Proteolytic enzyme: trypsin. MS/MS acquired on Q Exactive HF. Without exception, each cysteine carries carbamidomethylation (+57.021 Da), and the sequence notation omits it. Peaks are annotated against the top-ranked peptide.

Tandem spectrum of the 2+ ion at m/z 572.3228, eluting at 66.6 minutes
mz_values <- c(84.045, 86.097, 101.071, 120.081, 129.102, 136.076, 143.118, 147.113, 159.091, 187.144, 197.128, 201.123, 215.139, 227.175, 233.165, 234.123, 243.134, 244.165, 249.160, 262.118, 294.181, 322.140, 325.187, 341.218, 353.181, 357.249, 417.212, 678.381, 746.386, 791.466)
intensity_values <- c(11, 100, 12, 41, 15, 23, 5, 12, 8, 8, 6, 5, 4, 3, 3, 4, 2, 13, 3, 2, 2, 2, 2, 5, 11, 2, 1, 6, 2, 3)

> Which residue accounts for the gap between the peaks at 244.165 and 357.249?
Observed difference: 113.084. Matching residue: leucine or isoleucine (L/I). Residue mass: 113.084.

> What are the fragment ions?
84.045 is a1, 86.097 is immonium L/I, 101.071 is immonium Q, 129.102 is y1-H2O, 136.076 is immonium Y, 147.113 is y1, 187.144 is int(TL-CO), 197.128 is a2, 215.139 is int(TL), 244.165 is y2, 322.140 is int(GYT), 325.187 is a3, 353.181 is b3, 357.249 is y3, 678.381 is y6, 791.466 is y7

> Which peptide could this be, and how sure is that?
{"[Gln->pyro-Glu]-QIQLGYTLPK": "confident, 99%"}

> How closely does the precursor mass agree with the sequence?
The m/z should be 572.3241 in theory, so the error is -2.2 ppm.

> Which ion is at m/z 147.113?
m/z 147.113: y1, the last residue (K), charge 1+.

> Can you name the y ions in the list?
y1, y2, y3, y6 and y7.